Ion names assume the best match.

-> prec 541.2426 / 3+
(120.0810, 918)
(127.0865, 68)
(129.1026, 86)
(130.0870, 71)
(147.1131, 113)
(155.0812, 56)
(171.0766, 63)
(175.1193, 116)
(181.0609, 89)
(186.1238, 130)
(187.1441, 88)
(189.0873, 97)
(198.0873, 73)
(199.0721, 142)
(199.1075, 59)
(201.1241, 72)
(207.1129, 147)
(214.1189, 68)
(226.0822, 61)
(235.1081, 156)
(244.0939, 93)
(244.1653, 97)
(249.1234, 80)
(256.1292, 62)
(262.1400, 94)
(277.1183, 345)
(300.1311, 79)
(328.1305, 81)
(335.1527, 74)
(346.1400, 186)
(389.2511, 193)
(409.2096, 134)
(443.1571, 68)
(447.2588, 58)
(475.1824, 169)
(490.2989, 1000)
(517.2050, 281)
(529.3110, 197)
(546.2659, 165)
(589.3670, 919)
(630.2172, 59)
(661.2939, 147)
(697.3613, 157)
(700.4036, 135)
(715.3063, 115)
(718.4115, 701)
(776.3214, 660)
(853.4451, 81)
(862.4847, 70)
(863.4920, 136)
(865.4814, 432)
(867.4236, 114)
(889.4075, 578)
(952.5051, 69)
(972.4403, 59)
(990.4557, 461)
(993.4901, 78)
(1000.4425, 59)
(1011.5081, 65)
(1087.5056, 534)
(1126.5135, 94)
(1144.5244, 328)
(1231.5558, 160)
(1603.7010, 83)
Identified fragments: 147.1131 is y1, 262.1400 is y2, 409.2096 is y3, 546.2659 is y4, 661.2939 is y5, 776.3214 is y6, 889.4075 is y7, 990.4557 is y8, 1087.5056 is y9, 1144.5244 is y10, 1231.5558 is y11, 244.0939 is b2, 129.1026 is y1-H2O, 130.0870 is y1-NH3, 972.4403 is y8-H2O, 1126.5135 is y10-H2O, 226.0822 is b2-H2O, 517.2050 is b5-H2O, 715.3063 is b7-H2O, 127.0865 is int(GP-CO), 155.0812 is int(GP), 199.1075 is int(PT), 207.1129 is int(FS-CO), 235.1081 is int(FS), 256.1292 is int(GPT), 120.0810 is immonium F
Possible identities:
1. QDFSGPTLDDHFDK (high)
Modified residues: none
Precursor mass error: +0.2 ppm
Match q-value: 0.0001
Precursor neutral mass: 1620.706 Da
Residues whose order the peaks leave open: Q1-D2

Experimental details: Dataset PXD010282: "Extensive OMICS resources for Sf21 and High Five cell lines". The study covers Spodoptera frugiperda and Trichoplusia ni. Experimental condition: strain: High Five; material: cells; extract: tryptic peptides, high pH reversed-phase prefractionated; method: MaxQuant Andromeda peak list, HCD FTMS. The digest was prepared with trypsin. Where isotope peaks gave a fragment's charge, it was converted to its singly charged m/z.